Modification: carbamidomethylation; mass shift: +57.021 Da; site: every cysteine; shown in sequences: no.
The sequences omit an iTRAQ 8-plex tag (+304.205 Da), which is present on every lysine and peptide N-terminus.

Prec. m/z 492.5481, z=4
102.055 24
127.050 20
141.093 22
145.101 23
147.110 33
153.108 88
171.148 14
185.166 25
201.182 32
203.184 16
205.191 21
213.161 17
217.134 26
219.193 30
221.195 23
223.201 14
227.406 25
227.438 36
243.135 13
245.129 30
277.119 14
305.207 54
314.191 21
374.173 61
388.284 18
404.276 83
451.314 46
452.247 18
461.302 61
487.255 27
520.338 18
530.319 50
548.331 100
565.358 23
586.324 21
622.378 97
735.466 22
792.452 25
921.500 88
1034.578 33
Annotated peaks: y_1 451.314, y_2 565.358, y_3 622.378, y_4 735.466, b_1 404.276, b_2 461.302, b_3 548.331, b_5 792.452, b_6 921.500, b_7 1034.578, b_3-H2O 530.319, a_3 520.338, internal PF-CO 217.134, internal EL 243.135, internal PF 245.129, internal FE 277.119, internal PFEL 487.255, internal PFELV 586.324, imm. E 102.055
Best hit: VGSPFELVVIGNK
How sure: 99%
Other contenders: -
Mods: only the fixed ones
Elemental formula: C77[13C]14H151N21[15N]2O24
Calculated mass: 1966.1713 Da
Mass error: -4.0 ppm
Matched intensity: 57%
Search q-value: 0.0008
Order not shown by the fragments: P4-F5

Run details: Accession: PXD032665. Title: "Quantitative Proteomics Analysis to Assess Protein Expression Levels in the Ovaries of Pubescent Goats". Derived from Capra hircus. Experimental condition: strain: Anhui white goat; material: ovary; itraq mix: prepubertal and pubertal ovaries. The enzyme used for digestion was trypsin. Source instrument: Q Exactive HF.